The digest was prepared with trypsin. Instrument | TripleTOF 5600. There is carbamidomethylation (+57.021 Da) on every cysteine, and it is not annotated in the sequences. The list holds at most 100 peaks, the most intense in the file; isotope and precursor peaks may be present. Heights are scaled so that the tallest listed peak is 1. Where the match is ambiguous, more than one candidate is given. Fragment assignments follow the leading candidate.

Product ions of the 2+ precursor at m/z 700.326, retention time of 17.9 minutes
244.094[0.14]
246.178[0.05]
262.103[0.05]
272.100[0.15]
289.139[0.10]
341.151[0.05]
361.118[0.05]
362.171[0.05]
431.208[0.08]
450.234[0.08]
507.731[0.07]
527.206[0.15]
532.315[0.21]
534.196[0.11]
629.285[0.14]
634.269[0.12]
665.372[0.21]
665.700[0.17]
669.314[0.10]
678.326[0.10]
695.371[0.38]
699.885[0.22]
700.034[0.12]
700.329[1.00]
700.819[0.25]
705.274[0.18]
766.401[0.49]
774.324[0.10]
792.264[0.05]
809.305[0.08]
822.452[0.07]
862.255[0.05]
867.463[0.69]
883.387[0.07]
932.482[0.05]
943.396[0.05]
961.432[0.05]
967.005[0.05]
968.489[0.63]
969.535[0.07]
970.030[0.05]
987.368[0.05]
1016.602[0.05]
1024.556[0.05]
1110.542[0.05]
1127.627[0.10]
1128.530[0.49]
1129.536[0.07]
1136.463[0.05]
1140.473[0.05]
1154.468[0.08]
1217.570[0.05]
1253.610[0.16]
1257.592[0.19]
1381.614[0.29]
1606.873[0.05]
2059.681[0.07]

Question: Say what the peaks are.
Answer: 246.178 y2+ | 361.118 int AEC | 532.315 y5+ | 629.285 y11++ | 634.269 b6+ | 678.326 y6-NH3+ | 695.371 y6+ | 700.329 precursor++ | 700.819 precursor++ M+1 | 705.274 b7+ | 766.401 y7+ | 867.463 y8+ | 968.489 y9+ | 1110.542 y10-H2O+ | 1128.530 y10+ | 1129.536 y10+ M+1 | 1136.463 b11-H2O+ | 1154.468 b11+ | 1257.592 y11+

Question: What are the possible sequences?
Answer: AAECTTAYTNAVK
Match probability: 99%

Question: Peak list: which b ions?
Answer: b6, b7 and b11.